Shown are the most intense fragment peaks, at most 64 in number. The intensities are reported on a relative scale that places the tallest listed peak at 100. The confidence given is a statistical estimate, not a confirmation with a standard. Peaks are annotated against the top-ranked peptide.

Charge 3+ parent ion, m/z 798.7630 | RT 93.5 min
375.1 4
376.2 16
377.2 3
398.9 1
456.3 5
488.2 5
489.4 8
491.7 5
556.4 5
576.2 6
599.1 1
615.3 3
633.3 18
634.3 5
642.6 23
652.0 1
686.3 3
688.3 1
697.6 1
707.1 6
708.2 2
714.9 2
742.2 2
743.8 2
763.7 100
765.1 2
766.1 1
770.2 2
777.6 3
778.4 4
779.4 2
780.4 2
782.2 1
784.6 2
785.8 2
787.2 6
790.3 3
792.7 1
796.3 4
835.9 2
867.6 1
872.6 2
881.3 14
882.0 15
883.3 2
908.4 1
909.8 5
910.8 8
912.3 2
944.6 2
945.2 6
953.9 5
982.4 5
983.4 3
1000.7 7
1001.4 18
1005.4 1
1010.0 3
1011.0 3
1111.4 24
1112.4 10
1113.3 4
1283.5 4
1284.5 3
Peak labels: y1 376.2, y1 13C 377.2, y2 489.4, b9²⁺ 556.4, y3 576.2, y4-H2O 615.3, y4 633.3, y4 13C 634.3, y9²⁺ 642.6, b11²⁺ 686.3, y5-H2O 778.4, y5 796.3, b14²⁺ 881.3, b8 982.4, b8 13C 983.4, b17-H2O²⁺ or b17-NH3²⁺ 1001.4, b17²⁺ 1010.0, b9 1111.4, b9 13C 1112.4, y9 1283.5, y9 13C 1284.5
Interpretation: [TMT6plex]-TATGFGFAEPYNLYGSLK[TMT6plex]
ID confidence: firm
Competing matches: none found
Modified residues: a TMT 6/10/11-plex tag on the N-terminus and a TMT 6/10/11-plex tag on K18
Precursor error: -0.1 ppm
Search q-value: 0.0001
Precursor neutral mass: 2393.267 Da
Stretches of unproven order: T1-A8, P10-Y11, N12-L13

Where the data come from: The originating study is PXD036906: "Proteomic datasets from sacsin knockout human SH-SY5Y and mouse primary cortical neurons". Sample species: Mus musculus. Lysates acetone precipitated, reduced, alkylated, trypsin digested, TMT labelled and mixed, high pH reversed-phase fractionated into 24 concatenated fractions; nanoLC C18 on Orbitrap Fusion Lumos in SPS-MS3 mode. The protease here was trypsin. Spectra were acquired by CID fragmentation. The fragment scans are low resolution (about ±0.5 m/z).